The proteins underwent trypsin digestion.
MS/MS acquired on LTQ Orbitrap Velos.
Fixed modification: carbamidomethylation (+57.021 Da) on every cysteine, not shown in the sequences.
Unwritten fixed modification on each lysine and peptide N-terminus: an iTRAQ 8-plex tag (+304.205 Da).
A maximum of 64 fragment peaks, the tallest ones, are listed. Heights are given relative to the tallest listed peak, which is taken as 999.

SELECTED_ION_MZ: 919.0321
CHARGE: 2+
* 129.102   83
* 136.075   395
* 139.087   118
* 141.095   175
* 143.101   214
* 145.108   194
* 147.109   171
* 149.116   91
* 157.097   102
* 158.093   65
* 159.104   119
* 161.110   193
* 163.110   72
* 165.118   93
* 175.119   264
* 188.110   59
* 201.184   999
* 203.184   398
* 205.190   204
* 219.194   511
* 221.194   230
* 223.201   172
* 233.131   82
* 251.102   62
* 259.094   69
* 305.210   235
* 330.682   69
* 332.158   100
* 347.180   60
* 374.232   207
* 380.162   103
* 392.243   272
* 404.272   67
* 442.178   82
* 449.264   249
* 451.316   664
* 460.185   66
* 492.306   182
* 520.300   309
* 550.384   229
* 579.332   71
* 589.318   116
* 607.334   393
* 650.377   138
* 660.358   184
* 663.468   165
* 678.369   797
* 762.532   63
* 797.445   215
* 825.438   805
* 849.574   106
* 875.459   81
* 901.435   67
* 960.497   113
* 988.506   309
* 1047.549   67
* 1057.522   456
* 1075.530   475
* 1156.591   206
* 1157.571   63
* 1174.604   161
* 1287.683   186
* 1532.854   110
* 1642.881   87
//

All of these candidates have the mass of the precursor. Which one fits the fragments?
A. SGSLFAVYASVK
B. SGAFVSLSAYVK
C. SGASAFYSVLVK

C

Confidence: 0.99
What each peak is: 825.438 b6; 678.369 b5; 451.316 y1; 1075.530 b8; 1057.522 b8-H2O; 136.075 imm Y; 607.334 b4; 520.300 b3; 988.506 b7; 392.243 b1; 449.264 b2; 305.210 tag ion; 550.384 y2; 797.445 a6; 1156.591 b9-H2O; 1287.683 b10; 660.358 b5-H2O; 492.306 a3; 663.468 y3; 1174.604 b9; 650.377 y9-H2O++; 589.318 b4-H2O; 849.574 y5; 762.532 y4; 251.102 YS internal